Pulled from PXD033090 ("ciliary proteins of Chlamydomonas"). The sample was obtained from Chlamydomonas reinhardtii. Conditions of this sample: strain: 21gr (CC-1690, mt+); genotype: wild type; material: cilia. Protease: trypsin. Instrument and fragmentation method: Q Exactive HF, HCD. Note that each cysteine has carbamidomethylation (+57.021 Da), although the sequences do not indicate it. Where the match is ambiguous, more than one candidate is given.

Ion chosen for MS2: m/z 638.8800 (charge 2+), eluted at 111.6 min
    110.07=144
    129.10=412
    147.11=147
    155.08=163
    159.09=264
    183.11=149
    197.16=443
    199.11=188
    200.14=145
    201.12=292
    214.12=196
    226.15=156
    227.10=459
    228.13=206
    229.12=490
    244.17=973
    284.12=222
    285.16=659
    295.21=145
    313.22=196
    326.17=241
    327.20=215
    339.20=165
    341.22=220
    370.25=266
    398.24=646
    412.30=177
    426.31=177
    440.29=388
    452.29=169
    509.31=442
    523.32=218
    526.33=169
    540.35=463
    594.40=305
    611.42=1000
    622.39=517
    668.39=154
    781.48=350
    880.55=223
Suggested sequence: LGPEVLEVPVPK 0.99
Modified residues: none; Calculated monoisotopic mass: 1275.7438 Da; Mass error: +1.3 ppm; Bonds covered: 6 of 11; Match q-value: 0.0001; Neutral mass: 1275.745 Da; Stretches of unproven order: L1-E4, E7-V8, P9-V10
What each peak is:
129.10 y1-H2O
147.11 y1
226.15 y2-H2O
244.17 y2
440.29 y4
668.39 y6
781.48 y7
880.55 y8